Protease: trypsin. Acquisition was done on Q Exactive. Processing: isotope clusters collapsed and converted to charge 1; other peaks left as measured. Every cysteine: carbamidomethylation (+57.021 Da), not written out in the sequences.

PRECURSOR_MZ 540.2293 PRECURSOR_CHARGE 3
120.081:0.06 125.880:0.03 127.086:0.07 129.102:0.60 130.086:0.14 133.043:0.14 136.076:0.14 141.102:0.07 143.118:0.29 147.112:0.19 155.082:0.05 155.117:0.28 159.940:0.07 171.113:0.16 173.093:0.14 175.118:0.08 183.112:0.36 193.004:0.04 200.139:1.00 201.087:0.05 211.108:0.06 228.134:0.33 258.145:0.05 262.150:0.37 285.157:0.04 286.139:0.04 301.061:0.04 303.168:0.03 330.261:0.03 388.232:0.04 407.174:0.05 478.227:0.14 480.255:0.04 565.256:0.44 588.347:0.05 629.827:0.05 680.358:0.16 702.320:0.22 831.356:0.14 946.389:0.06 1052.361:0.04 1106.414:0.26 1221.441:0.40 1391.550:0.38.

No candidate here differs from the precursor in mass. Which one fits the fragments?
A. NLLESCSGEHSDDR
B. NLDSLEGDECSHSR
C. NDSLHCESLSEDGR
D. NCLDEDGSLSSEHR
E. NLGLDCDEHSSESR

E
Matched b and y ions per candidate: 3 for A, 4 for B, 1 for C, 1 for D and 12 for E.

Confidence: confident
Assigned peaks: 133.043: C(cam) immonium | 143.118: int LG-CO | 171.113: int LG | 175.118: y1+ | 200.139: a2+ | 211.108: b2-NH3+ | 228.134: b2+ | 262.150: y2+ | 285.157: b3+ | 286.139: int GLD | 407.174: y7-H2O++ | 478.227: y4+ | 565.256: y5+ | 702.320: y6+ | 831.356: y7+ | 946.389: y8+ | 1106.414: y9+ | 1221.441: y10+ | 1391.550: y12+